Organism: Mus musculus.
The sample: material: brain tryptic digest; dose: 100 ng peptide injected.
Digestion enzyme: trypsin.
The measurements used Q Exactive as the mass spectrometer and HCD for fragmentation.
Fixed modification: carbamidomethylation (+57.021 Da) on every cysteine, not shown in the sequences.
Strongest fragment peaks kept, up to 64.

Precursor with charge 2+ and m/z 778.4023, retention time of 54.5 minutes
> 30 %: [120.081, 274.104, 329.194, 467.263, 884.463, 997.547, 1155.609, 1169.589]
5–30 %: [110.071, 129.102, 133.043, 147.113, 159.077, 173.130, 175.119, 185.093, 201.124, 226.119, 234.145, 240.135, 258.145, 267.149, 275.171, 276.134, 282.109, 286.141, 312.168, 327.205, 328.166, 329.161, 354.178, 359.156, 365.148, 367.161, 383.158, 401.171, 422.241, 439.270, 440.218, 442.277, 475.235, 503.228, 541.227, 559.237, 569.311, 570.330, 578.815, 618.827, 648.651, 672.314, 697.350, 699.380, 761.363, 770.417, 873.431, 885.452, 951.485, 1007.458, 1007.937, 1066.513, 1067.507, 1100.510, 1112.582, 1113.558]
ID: TGDLGDINAEQLPGR
ID confidence: 0.90
Other candidates: nothing close
Modified residues: none
Molecular formula: C64H106N20O25
Theoretical neutral mass: 1554.7638 Da
Bonds covered: 11 of 14
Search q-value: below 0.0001
Source protein: Phospholipase A-2-activating protein (Plaa, P27612)
Taxon: Mus musculus
Residues the ladder does not order: T1-G2, E10-Q11, P13-G14
What each peak is: 159.08 is b2 | 175.12 is y1 | 274.10 is b3 | 286.14 is int GDL | 312.17 is y3-17 | 329.19 is y3 | 442.28 is y4 | 541.23 is b6-18 | 559.24 is b6 | 672.31 is b7 | 699.38 is y6 | 770.42 is y7 | 884.46 is y8 | 997.55 is y9 | 1112.58 is y10 | 1169.59 is y11